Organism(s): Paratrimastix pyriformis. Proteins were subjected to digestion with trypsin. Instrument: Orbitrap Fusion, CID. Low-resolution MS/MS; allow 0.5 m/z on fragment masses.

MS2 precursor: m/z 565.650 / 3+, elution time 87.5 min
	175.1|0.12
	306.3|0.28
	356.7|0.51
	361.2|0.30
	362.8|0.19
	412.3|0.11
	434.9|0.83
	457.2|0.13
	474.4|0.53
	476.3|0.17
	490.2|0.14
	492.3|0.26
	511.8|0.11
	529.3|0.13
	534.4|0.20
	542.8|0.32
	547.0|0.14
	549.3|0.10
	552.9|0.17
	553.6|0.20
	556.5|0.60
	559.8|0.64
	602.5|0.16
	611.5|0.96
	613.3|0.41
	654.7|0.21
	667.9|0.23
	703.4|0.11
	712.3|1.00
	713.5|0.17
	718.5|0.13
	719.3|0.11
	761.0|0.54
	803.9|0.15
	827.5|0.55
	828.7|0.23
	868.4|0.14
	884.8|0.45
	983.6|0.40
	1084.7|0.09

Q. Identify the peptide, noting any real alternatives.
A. (tmt)-NLVGVDGVTHIADR
Probability: 0.99
Competing matches: -

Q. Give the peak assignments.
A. 175.1 y1 +R; 361.2 y3 +AD; 474.4 y4 +I; 306.3 y5 2+ +H; 712.3 y6 +T; 868.4 y8 +GV; 434.9 y8 2+; 556.5 b3 +(tmt)-NLV; 613.3 b4 +G; 827.5 b6 +VD; 884.8 b7 +G; 1084.7 b9 +VT; 542.8 b9 2+; 703.4 b12 2+ +HIA; 761.0 b13 2+ +D; 602.5 b10-H2O 2+; 356.7 y6 2+ or b5 2+; 457.2 b2 or y4-NH3; 492.3 y9 2+ or b8 2+; 611.5 y5 or b10 2+; 983.6 y9 or b8; 559.8 precursor-H2O 3+; 713.5 y6 M+1

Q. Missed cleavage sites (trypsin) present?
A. No missed sites.

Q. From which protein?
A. Hydroxylamine reductase (PAPYR_324, A0ABQ8UZS3), residues 333 to 346.

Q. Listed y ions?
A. y1, y3, y4, y5, y6 and y8.